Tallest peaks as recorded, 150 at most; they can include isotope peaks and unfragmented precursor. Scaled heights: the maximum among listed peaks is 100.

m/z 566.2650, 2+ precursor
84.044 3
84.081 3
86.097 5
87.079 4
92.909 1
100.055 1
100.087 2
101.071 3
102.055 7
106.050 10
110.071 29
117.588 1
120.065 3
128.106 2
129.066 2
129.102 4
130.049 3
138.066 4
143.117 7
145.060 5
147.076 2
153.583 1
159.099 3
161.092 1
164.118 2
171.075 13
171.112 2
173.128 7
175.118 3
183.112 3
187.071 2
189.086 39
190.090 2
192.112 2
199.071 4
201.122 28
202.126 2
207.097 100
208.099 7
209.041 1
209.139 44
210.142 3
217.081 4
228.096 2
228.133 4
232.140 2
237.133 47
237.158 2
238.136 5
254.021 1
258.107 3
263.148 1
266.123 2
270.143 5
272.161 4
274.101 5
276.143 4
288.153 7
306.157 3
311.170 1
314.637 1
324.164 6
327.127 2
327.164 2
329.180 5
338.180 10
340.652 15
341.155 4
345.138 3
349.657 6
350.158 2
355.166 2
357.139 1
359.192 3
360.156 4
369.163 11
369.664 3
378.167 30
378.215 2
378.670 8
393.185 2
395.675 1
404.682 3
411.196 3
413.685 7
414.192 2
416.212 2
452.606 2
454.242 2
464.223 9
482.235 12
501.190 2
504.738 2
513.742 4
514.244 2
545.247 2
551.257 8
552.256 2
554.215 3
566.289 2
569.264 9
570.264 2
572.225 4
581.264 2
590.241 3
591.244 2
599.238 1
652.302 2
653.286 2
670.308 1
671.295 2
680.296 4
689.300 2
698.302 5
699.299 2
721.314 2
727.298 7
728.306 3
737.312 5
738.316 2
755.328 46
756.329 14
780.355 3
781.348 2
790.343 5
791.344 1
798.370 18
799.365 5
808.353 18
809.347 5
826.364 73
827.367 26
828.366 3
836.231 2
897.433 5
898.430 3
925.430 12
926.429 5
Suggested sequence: HVSSASEGAVTS (99%)
Modified residues: none
Chemical formula: C45H74N14O20
Theoretical neutral mass: 1130.5204 Da
Mass error: -4.4 ppm
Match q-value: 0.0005
From protein: Dihydroxy-acid dehydratase (ilvD, A0A0K2GGT9)
Protein's organism: Nitrospira moscoviensis
Fragment ions:
106.050  y1
207.097  y2
808.353  y9
237.133  b2
324.164  b3
411.196  b4
482.235  b5
569.264  b6
698.302  b7
349.657  b7++
755.328  b8
378.167  b8++
826.364  b9
413.685  b9++
925.430  b10
513.742  b11++
189.086  y2-H2O
288.153  y3-H2O
359.192  y4-H2O
416.212  y5-H2O
545.247  y6-H2O
306.157  b3-H2O
393.185  b4-H2O
464.223  b5-H2O
551.257  b6-H2O
680.296  b7-H2O
340.652  b7-H2O++
737.312  b8-H2O
369.163  b8-H2O++
404.682  b9-H2O++
504.738  b11-H2O++
209.139  a2
670.308  a7
798.370  a9
897.433  a10
101.071  internal GA-CO
129.066  internal GA
143.117  internal AV-CO
171.112  internal AV
173.128  internal VT-CO
183.112  internal VT-H2O
187.071  internal EG
199.071  internal SE-H2O
201.122  internal VT
217.081  internal SE
228.133  internal GAV
258.107  internal EGA
272.161  internal AVT
274.101  internal SEG
329.180  internal GAVT
345.138  internal ASEG
84.044  imm E-H2O
102.055  imm E
110.071  imm H
190.090  y2-H2O isotope
202.126  internal VT isotope
208.099  y2 isotope
210.142  a2 isotope
238.136  b2 isotope
341.155  b7-H2O++ isotope
350.158  b7++ isotope
369.664  b8-H2O++ isotope
378.670  b8++ isotope
514.244  b11++ isotope
552.256  b6-H2O isotope
570.264  b6 isotope
699.299  b7 isotope
738.316  b8-H2O isotope
756.329  b8 isotope
827.367  b9 isotope
828.366  b9 2nd isotope
898.430  a10 isotope
926.429  b10 isotope

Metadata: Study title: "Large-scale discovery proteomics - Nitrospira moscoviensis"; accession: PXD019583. The sample was prepared from Nitrospira moscoviensis. Deep discovery proteomics of the nitrite-oxidizing bacterium Nitrospira moscoviensis grown on nitrite in a membrane bioreactor, to confirm expression of a genome-scale metabolic model. A soluble/whole-cell protein digest was split into 8 high pH reversed-phase fractions, and a membrane protein fraction was digested with five protease schemes; each was injected in duplicate. Conditions of this sample: run type: fraction series; strain: M-1; genome: NZ_CP011801.1; material: cells; medium: NOB mineral salts medium with nitrite; setting: membrane bioreactor, steady state; extract: soluble protein fraction, high pH reversed-phase fractionated; fraction: high pH fraction 1. Digestion of the proteins employed trypsin. Instrument | Q Exactive.